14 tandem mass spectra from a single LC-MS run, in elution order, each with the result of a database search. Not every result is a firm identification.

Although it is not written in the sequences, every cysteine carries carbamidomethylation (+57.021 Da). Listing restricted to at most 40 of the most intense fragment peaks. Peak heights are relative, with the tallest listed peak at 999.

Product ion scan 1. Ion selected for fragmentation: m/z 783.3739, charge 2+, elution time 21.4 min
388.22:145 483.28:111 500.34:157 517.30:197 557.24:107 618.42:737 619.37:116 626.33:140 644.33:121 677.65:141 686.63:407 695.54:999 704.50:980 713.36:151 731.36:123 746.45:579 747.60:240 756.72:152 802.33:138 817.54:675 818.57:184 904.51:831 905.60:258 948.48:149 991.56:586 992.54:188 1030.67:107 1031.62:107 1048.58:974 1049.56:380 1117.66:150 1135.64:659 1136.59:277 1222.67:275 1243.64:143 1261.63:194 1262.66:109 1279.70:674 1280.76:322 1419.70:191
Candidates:
  SAQGSSGSSAQTEQIK - 0.99
Theoretical neutral mass: 1564.7329 Da
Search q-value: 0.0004
Cleavage: one end was not made by the enzyme
Order not fixed by the main ion series: S1-A2, Q14-I15
Matched peaks:
y3: 388.22
y4-NH3 or b6-H2O: 500.34
y4: 517.30
b7-H2O: 557.24
y5: 618.42
y5 iso1: 619.37
b8-H2O: 644.33
y14-H2O^2: 695.54
y14^2: 704.50
b9-H2O: 731.36
y6: 746.45
y6 iso1: 747.60
b10-H2O: 802.33
y7: 817.54
y7 iso1: 818.57
y8: 904.51
y8 iso1: 905.60
b11: 948.48
y9: 991.56
y9 iso1: 992.54
y10-H2O: 1030.67
y10-NH3 or b12-H2O: 1031.62
y10: 1048.58
y11-H2O: 1117.66
y11: 1135.64
y11 iso1: 1136.59
y12: 1222.67
y13-H2O: 1261.63
y13: 1279.70
y13 iso1: 1280.76
b15: 1419.70

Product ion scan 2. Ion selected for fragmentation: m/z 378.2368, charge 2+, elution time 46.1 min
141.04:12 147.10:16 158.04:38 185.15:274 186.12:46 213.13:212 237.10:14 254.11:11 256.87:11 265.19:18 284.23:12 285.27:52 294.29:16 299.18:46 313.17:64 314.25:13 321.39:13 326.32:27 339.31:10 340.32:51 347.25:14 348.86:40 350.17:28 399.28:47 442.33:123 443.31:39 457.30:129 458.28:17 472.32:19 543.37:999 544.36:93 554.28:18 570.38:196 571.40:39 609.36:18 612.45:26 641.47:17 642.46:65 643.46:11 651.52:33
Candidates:
  LVADPLK - 0.98
Theoretical neutral mass: 754.4589 Da
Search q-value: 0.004
Cleavage: one end was not made by the enzyme
Order not fixed by the main ion series: A3-D4, P5-K7
Matched peaks:
a2: 185.15
b2: 213.13
y3-NH3: 340.32
b4: 399.28
y5: 543.37
y5 iso1: 544.36
y6: 642.46
y6 iso1: 643.46

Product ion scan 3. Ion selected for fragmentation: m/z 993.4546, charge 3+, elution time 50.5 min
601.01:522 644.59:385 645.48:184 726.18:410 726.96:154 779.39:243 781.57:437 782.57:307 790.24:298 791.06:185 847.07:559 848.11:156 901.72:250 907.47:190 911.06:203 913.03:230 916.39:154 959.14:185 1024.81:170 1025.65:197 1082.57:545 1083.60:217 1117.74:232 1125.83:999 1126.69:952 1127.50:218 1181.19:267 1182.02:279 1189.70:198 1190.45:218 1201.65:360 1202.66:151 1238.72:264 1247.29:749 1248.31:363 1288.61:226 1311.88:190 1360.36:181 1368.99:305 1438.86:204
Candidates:
  LENENQSDNNQIQYSPSTHSLTTN(+0.98)SR - 0.95
Theoretical neutral mass: 2977.3286 Da
Order not fixed by the main ion series: L1-E2, P16-T18, S20-R26
Matched peaks:
y13^2: 726.18
y7: 779.39
y14^2: 790.24
y15^2: 847.07
y16^2: 911.06
y24^3: 913.03
y8: 916.39
y17-H2O^2: 959.14
y18^2: 1024.81
y19^2: 1082.57
y20^2: 1125.83
y21-H2O^2: 1181.19
y21^2: 1190.45
y11: 1201.65
y11 iso1: 1202.66
y22^2: 1247.29
y12: 1288.61
y23^2: 1311.88
y24^2: 1368.99

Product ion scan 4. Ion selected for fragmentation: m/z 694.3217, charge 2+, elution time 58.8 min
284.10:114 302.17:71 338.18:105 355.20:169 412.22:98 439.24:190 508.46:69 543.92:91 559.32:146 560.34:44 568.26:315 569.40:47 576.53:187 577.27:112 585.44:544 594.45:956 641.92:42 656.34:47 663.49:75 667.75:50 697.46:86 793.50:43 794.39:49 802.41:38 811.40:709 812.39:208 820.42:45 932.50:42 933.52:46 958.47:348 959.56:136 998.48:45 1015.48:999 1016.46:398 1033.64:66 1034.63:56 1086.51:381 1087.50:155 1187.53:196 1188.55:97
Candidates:
  SLTAGFNEETYR - 0.90
Theoretical neutral mass: 1386.6416 Da
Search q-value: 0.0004
Cleavage: one end was not made by the enzyme
Order not fixed by the main ion series: S1-L2, Y11-R12
Matched peaks:
b3-H2O: 284.10
b3: 302.17
y2: 338.18
b4-H2O: 355.20
b5-H2O: 412.22
y3: 439.24
y8^2: 508.46
y9^2: 543.92
b6-H2O: 559.32
b6-H2O iso1: 560.34
y4: 568.26
y4 iso1: 569.40
b6: 577.27
y10-H2O^2: 585.44
y10^2: 594.45
y11-H2O^2: 641.92
y5: 697.46
y6-H2O: 793.50
y6-NH3: 794.39
b8-H2O: 802.41
y6: 811.40
y6 iso1: 812.39
b8: 820.42
b9-NH3: 932.50
y7: 958.47
y7 iso1: 959.56
y8-NH3: 998.48
y8: 1015.48
y8 iso1: 1016.46
y9: 1086.51
y9 iso1: 1087.50
y10: 1187.53
y10 iso1: 1188.55

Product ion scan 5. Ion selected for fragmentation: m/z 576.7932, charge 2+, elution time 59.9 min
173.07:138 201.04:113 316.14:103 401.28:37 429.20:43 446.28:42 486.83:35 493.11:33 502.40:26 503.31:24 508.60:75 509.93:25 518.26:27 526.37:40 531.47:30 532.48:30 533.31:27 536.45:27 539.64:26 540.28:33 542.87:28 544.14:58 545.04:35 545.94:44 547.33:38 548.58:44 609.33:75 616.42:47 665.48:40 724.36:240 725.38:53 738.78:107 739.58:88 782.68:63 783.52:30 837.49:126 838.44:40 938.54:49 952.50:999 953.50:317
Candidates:
  TVDIDYGEIK - 0.99
Theoretical neutral mass: 1151.5710 Da
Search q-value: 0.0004
Cleavage: one end was not made by the enzyme
Order not fixed by the main ion series: T1-V2, G7-K10
Matched peaks:
a2: 173.07
b2: 201.04
b3: 316.14
a4: 401.28
y4: 446.28
b5: 544.14
y5: 609.33
y6: 724.36
y6 iso1: 725.38
y7: 837.49
y7 iso1: 838.44
y8: 952.50
y8 iso1: 953.50

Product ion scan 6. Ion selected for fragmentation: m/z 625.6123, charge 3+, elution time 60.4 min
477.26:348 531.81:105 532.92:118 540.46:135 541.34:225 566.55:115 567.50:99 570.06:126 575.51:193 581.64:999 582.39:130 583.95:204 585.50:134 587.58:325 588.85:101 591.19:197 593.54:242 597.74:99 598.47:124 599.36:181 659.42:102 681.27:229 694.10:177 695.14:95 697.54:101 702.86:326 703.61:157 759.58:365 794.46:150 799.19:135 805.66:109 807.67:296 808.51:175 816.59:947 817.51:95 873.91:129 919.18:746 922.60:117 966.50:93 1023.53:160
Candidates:
  DQNLSNQDQLAQFSTK, carrying a calcium ion in place of two protons (+37.947 Da) at an undetermined site - 0.40
Matched peaks:
b8^2: 477.26
b9^2 or b5-NH3: 541.34
b10-H2O^2: 588.85
b10^2: 597.74
y11^2: 659.42
y6: 681.27
b12^2: 697.54
y12^2: 702.86
y13^2: 759.58
y7: 794.46
y14^2: 816.59
y8: 922.60

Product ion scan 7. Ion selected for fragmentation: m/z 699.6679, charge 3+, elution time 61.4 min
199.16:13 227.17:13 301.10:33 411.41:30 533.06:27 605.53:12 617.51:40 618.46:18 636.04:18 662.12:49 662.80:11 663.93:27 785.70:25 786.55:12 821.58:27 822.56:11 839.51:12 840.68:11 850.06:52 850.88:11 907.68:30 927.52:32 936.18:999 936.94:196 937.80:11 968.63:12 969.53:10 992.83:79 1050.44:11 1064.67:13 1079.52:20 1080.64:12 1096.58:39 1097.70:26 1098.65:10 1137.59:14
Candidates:
  IIGDENEFDQ(+0.98)NNRLQYK - 0.80
  IIGDENEFDQN(+0.98)NRLQYK - 0.10
Matched peaks (best match):
y6^2: 411.41
y8^2: 533.06
y16^3: 662.12
y10^2: 663.93
y12^2: 785.70
y6: 821.58
y6 iso1: 822.56
y13^2: 850.06
y14^2: 907.68
y15^2: 936.18
y16^2: 992.83
y8: 1064.67

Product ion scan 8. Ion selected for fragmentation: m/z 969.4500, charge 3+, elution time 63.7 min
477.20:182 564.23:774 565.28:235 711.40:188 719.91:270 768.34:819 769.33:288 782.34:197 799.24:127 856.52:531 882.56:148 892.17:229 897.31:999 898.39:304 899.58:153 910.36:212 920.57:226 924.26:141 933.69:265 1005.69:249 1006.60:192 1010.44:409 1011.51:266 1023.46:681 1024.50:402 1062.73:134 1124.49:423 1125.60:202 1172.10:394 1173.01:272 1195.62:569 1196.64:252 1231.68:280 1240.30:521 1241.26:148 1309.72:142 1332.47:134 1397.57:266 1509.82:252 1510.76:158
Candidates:
  VAEQPQEQITANEASGNEIEGFSN(+0.98)SQK - 0.65
  VAEQPQEQITANEASGNEIEGFSNSQ(+0.98)K - 0.30
Matched peaks (best match):
y4: 477.20
y5: 564.23
y5 iso1: 565.28
b13^2: 719.91
y7: 768.34
y7 iso1: 769.33
b7: 782.34
y15^2 or b15^2: 799.24
y16^2: 856.52
y17^2: 892.17
y8: 897.31
y8 iso1: 898.39
b8: 910.36
b19^2: 1005.69
y9: 1010.44
y9 iso1: 1011.51
b9: 1023.46
b9 iso1: 1024.50
b10: 1124.49
b10 iso1: 1125.60
b22^2: 1172.10
b11: 1195.62
b11 iso1: 1196.64
y23^2: 1240.30
b12: 1309.72
y13: 1397.57
b14: 1509.82
b14 iso1: 1510.76

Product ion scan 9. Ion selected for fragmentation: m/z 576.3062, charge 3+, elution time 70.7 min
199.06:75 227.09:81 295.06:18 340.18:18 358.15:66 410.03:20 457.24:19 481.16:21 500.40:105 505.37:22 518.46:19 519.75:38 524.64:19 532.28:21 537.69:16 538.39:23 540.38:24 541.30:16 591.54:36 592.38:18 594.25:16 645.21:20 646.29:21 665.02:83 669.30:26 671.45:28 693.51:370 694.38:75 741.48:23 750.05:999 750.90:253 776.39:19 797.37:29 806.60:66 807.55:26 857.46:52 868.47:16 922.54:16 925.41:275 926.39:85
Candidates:
  ILIGFTNESFREGNK at M+2 - 0.90
  ILIGFTNESFREGN(+0.98)K at M+1 - 0.10
Theoretical neutral mass: 1723.8893 Da
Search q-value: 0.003
Order not fixed by the main ion series: T6-K15
Matched peaks (best match):
b2: 227.09
y13^3: 500.40
y10^2: 591.54
y11^2: 665.02
y12^2: 693.51
y13^2: 750.05
y14-H2O^2: 797.37
y14^2: 806.60

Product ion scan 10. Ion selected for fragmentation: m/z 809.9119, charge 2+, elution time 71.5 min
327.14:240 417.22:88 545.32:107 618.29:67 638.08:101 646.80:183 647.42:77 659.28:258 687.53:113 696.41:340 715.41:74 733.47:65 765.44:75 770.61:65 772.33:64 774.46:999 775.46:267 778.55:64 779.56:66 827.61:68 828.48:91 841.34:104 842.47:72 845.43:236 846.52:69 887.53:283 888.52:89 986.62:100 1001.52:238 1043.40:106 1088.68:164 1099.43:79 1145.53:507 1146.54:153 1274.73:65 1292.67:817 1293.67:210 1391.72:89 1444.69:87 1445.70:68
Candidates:
  NLVFGSNIN(+0.98)NQEIR - 0.90
  NLVFGSNINN(+0.98)QEIR - 0.05
Theoretical neutral mass: 1617.8111 Da
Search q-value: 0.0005
Order not fixed by the main ion series: N1-L2, E12-I13
Matched peaks (best match):
b3: 327.14
y3: 417.22
y4: 545.32
b6: 618.29
y11^2: 646.80
y5: 659.28
y12-H2O^2: 687.53
y12^2: 696.41
b7-NH3: 715.41
y6: 774.46
y6 iso1: 775.46
b8-H2O: 827.61
b8-NH3: 828.48
b8: 845.43
b8 iso1: 846.52
y7: 887.53
y7 iso1: 888.52
y8: 1001.52
y9: 1088.68
y10: 1145.53
y10 iso1: 1146.54
y11-H2O: 1274.73
y11: 1292.67
y11 iso1: 1293.67
y12: 1391.72
b13: 1444.69
b13 iso1: 1445.70

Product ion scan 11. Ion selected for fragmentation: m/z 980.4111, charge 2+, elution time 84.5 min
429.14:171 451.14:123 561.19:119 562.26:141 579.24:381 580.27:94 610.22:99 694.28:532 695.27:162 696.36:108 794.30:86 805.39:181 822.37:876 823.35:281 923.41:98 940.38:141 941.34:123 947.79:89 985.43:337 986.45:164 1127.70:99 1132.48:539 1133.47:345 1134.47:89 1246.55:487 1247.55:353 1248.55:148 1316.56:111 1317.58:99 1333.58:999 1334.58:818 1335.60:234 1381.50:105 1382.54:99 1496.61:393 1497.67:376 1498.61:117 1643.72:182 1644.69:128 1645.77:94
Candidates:
  NNSFYSN(+0.98)FYQDQFER - 0.65
  NN(+0.98)SFYSNFYQDQFER - 0.15
  NNSFYSNFYQ(+0.98)DQFER - 0.10
Matched peaks (best match):
y3: 451.14
y4-H2O: 561.19
y4-NH3: 562.26
y4: 579.24
y4 iso1: 580.27
y5: 694.28
y6-NH3: 805.39
y6: 822.37
y6 iso1: 823.35
y14^2: 923.41
y7: 985.43
y7 iso1: 986.45
y8: 1132.48
y8 iso1: 1133.47
y9: 1247.55
y9 iso1: 1248.55
y10-H2O: 1316.56
y10: 1334.58
y10 iso1: 1335.60
b11: 1381.50
b11 iso1: 1382.54
y11: 1497.67
y11 iso1: 1498.61
y12: 1644.69
y12 iso1: 1645.77

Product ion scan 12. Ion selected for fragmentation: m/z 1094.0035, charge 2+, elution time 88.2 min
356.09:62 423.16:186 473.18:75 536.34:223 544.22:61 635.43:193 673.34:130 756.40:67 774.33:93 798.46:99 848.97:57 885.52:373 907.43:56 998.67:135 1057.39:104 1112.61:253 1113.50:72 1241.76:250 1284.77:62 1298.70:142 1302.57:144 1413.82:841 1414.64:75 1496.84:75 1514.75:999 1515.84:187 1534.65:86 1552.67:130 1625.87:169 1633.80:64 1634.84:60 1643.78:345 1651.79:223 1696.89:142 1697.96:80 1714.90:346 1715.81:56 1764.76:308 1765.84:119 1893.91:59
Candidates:
  DEEVAETN(+0.98)GENLSYVIFEK - 0.99
Theoretical neutral mass: 2185.9903 Da
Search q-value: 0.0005
Order not fixed by the main ion series: D1-E3, F17-K19
Matched peaks:
b3-H2O: 356.09
y3: 423.16
b4: 473.18
y4: 536.34
b5: 544.22
y5: 635.43
b6: 673.34
b7-H2O: 756.40
b7: 774.33
y6: 798.46
y15-H2O^2: 848.97
y7: 885.52
y16^2: 907.43
y8: 998.67
b10-H2O: 1057.39
y9: 1112.61
y9 iso1: 1113.50
y10: 1241.76
y11: 1298.70
b12: 1302.57
y12: 1413.82
y12 iso1: 1414.64
y13-H2O: 1496.84
y13: 1514.75
y13 iso1: 1515.84
b14-H2O: 1534.65
b14: 1552.67
y14-H2O: 1625.87
b15-H2O: 1633.80
y14: 1643.78
b15: 1651.79
y15-H2O: 1696.89
y15-H2O iso1: 1697.96
y15: 1714.90
y15 iso1: 1715.81
b16: 1764.76
b16 iso1: 1765.84
b17-H2O: 1893.91

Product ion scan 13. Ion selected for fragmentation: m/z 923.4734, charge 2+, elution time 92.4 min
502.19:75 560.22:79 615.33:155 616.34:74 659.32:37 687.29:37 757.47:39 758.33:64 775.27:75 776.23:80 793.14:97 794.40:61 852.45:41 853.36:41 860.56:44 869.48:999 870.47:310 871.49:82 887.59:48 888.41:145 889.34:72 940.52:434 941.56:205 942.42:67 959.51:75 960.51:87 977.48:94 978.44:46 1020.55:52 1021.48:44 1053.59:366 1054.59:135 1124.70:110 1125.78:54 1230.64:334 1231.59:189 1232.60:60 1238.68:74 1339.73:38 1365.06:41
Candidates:
  SASCTTNALAPLVNALDK - 0.90
Theoretical neutral mass: 1844.9302 Da
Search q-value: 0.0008
Cleavage: one end was not made by the enzyme
Order not fixed by the main ion series: S1-T5, P11-L12, N14-K18
Matched peaks:
y5: 560.22
y6: 659.32
b8-H2O: 775.27
b8-NH3: 776.23
b8: 793.14
y8-NH3: 852.45
y8: 869.48
y8 iso1: 870.47
b9-H2O: 888.41
y9: 940.52
y9 iso1: 941.56
b10-H2O: 959.51
b10-NH3: 960.51
b10: 977.48
b10 iso1: 978.44
y10: 1053.59
y10 iso1: 1054.59
y11: 1124.70
y11 iso1: 1125.78
y12: 1238.68
y13: 1339.73

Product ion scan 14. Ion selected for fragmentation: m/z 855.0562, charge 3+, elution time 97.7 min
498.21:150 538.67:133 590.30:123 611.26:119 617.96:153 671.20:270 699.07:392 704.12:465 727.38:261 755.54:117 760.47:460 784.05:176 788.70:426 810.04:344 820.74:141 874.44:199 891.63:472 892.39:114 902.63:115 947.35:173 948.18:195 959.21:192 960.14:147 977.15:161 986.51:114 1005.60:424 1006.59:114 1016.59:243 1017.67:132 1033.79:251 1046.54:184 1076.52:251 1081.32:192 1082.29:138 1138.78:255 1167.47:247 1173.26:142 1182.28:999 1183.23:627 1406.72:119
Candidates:
  SLSDEDLYVIGDSAAMFHNVTEK, carrying a sodium ion in place of a proton (+21.982 Da) at an undetermined site - 0.90
Matched peaks:
y9^2: 538.67
y5: 590.30
y11^2: 617.96
y13^2: 704.12
y6: 727.38
y14^2: 760.47
y21^3: 788.70
y15^2: 810.04
y7: 874.44
y16^2: 891.63
y17^2: 948.18
y8: 1005.60
y8 iso1: 1006.59
y18^2: 1016.59
y9: 1076.52
y19^2: 1081.32
y20^2: 1138.78
y21-H2O^2: 1173.26
y21^2: 1182.28
y13: 1406.72

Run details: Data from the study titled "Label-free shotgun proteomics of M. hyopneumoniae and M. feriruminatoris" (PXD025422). Organisms in this study: Mesomycoplasma hyopneumoniae 232 and Mycoplasma feriruminatoris. Sample conditions: strain: 232; material: cells; medium: Hayflick medium without glucose with 0.5% sodium pyruvate; time: 48 h growth. The digest was prepared with trypsin. Tandem mass spectra were obtained on LTQ Orbitrap Velos by means of CID fragmentation. Fragment m/z values are accurate only to about 0.5.